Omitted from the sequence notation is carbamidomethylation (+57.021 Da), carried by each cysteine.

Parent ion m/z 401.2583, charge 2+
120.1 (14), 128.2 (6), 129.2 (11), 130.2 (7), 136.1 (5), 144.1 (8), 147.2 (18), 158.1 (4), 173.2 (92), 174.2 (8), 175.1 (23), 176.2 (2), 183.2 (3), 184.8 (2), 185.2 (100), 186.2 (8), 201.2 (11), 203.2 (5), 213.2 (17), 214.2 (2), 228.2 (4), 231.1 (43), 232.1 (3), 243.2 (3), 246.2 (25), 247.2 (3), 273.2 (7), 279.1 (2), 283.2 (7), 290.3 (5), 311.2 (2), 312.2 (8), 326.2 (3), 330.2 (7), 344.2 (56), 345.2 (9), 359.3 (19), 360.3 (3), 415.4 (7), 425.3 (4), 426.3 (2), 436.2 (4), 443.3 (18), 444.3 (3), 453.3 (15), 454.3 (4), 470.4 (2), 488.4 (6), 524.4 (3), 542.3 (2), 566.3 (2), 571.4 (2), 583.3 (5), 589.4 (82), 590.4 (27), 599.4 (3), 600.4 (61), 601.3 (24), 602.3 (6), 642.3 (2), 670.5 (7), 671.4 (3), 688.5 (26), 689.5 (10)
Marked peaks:
  129.2 y1-H2O
  147.2 y1
  185.2 a2
  213.2 b2
  228.2 y2-H2O
  246.2 y2
  359.3 y3
  360.3 y3 isotope
  425.3 b4-H2O
  443.3 b4
  444.3 b4 isotope
  470.4 y4-H2O
  488.4 y4
  571.4 y5-H2O
  589.4 y5
  590.4 y5 isotope
  670.5 y6-H2O
  688.5 y6
  689.5 y6 isotope
Top candidate: LVTELVK
Chance of being right: 0.99
Alternative assignments: none
Formula: C37H68N8O11 | Explained intensity: 43% | Bonds covered: 6 of 6 | Taxon: Nitrosopumilus maritimus | Neutral mass: 800.502 Da

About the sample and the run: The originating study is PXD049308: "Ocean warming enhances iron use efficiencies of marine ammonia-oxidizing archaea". Sample: Nitrosopumilus maritimus SCM1. Sample details: strain: SCM1; material: whole cells; medium: trace metal clean medium with 1 mM ammonia. Digested with trypsin. Run on Orbitrap Fusion. Low-resolution MS/MS; allow 0.5 m/z on fragment masses.